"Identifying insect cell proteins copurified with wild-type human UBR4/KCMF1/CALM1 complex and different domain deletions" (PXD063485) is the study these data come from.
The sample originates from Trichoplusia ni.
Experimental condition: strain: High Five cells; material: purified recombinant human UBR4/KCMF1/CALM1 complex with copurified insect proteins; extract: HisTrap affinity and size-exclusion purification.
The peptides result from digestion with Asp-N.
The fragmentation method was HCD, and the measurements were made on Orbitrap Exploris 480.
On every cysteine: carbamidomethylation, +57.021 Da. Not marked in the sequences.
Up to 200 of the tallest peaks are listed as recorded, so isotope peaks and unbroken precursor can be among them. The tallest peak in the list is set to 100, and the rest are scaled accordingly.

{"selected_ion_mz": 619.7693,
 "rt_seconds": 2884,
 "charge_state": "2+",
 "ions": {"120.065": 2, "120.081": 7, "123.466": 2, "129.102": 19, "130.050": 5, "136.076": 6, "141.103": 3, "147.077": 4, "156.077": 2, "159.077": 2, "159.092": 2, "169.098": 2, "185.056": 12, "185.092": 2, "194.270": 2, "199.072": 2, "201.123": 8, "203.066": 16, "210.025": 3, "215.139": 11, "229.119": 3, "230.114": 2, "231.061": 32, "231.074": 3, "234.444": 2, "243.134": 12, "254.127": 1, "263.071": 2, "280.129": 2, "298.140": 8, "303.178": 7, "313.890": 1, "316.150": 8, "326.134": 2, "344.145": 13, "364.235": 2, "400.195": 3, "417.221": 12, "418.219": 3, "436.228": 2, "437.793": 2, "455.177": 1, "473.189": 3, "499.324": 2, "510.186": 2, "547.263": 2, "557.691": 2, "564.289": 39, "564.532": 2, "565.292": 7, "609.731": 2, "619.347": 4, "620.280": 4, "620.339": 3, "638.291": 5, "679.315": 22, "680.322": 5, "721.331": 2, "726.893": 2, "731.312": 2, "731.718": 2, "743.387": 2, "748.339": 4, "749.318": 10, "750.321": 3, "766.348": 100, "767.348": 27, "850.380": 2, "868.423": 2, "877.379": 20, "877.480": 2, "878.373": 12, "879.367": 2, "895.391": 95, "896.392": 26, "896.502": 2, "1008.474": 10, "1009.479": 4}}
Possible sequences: {"DDIESDFNRQ": "99%"}
Calculated monoisotopic mass: 1237.5211 Da
Share of listed intensity explained: 79%
Bonds covered: 8 of 9
Protein: Cleavage and polyadenylation specificity factor subunit 6 (LOC113500207, A0A7E5W943)
Residues: 13-22
Taxon: Trichoplusia ni
Residues the ladder does not order: none
Matched peaks:
y_6	766.348
y_7	895.391
y_4	564.289
b_2	231.061
y_6 13C	767.348
y_7 13C	896.392
y_5	679.315
y_7-18	877.379
a_2	203.066
b_3	344.145
y_3	417.221
int IE	243.134
int IE-28	215.139
y_8	1008.474
y_6-17	749.318
int DI-28	201.123
a_3	316.150
y_2	303.178
Imm-F	120.081
y_4 13C	565.292
y_5 13C	680.322
y_1-17	130.050
y_1	147.077
y_6-18	748.339
y_8 13C	1009.479
int FNR	418.219
b_4	473.189
y_6-17 13C	750.321
y_3-17	400.195
int DI	229.119
y_4-17	547.263
b_3-18	326.134
b_4-18	455.177